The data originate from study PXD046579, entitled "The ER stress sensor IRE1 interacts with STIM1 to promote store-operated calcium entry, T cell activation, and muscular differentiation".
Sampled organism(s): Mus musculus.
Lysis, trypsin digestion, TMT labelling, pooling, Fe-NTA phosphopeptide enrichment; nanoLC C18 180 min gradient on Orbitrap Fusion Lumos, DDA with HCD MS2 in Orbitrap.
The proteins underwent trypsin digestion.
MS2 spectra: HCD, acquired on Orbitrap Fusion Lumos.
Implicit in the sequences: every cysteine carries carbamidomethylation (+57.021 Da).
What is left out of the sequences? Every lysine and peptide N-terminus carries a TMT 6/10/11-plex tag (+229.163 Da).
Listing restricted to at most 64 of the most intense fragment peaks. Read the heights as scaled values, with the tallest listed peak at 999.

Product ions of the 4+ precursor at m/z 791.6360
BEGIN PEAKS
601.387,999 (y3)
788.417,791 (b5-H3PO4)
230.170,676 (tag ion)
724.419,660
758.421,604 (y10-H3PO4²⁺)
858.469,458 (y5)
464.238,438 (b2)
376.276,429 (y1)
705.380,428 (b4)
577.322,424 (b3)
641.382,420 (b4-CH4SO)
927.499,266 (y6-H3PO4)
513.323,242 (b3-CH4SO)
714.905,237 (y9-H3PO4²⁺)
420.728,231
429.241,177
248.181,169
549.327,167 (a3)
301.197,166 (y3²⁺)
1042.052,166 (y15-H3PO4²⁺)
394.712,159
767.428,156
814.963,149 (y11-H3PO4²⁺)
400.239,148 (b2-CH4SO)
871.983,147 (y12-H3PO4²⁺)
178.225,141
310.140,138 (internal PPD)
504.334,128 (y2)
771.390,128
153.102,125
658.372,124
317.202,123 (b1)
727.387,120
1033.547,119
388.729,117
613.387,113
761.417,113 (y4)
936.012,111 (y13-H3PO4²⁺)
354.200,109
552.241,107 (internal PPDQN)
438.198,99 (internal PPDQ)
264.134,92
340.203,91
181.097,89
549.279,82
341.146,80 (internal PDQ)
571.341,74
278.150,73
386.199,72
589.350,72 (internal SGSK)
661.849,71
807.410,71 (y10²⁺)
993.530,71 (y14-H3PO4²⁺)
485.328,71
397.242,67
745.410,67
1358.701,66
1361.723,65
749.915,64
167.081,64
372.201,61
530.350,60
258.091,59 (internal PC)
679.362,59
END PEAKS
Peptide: SM[Oxidation]LQT[Phospho]PPDQNLSGSKS[Phospho]PCPQK
Confidence: good
Modified residues: oxidation on M2, phosphorylation on T5 and phosphorylation on S16 | Molecular formula: C119[13C]12H220N31[15N]3O47P2S2 | Calculated monoisotopic mass: 3162.5100 Da | Precursor mass error: +1.5 ppm | Explained intensity: 68% | Protein match: Serine/arginine repetitive matrix protein 2 (Srrm2, Q8BTI8) | Location: 969-989 | Measured neutral mass: 3162.515 Da | Order not fixed by the main ion series: T5-L11, S12-S16